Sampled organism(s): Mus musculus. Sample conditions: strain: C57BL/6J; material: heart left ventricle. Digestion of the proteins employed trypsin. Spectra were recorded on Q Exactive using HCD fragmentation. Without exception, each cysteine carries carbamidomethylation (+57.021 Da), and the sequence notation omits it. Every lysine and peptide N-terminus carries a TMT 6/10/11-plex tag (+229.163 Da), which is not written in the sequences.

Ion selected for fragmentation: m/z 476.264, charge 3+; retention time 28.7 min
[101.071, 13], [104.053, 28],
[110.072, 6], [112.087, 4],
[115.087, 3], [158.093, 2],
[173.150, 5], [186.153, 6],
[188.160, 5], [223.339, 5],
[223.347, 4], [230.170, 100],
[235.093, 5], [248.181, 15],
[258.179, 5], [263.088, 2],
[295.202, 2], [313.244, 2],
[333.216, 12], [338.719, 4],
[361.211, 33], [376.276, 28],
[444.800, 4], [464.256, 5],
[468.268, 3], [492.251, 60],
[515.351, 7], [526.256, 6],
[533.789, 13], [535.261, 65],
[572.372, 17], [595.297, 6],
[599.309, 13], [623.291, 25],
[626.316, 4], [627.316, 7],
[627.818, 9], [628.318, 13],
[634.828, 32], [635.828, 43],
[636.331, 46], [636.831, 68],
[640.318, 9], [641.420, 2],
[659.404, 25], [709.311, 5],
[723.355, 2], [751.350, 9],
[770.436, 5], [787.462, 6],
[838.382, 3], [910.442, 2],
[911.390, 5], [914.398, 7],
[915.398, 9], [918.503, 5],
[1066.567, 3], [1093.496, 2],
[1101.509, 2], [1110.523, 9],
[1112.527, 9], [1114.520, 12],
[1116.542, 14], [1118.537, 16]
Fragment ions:
376.28 → y1
295.20 → y3²⁺
338.72 → y4²⁺
468.27 → y6²⁺
1066.57 → y7
533.79 → y7²⁺
361.21 → b1
492.25 → b2
623.29 → b3
751.35 → b4
838.38 → b5
526.26 → b7²⁺
515.35 → y2-NH3
258.18 → y2-NH3²⁺
572.37 → y3-NH3
659.40 → y4-NH3
787.46 → y5-NH3
918.50 → y6-NH3
333.22 → a1
464.26 → a2
595.30 → a3
723.36 → a4
101.07 → Q immonium
104.05 → M immonium
112.09 → R-NH3 immonium
230.17 → whole tag
Candidate peptides: {"MMMQSGRK": "99%"}
Modifications: only the fixed ones; Elemental formula: C53[13C]8H109N15[15N]2O15S3; Calculated mass: 1425.7660 Da; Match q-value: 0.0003; Order not fixed by the main ion series: G6-R7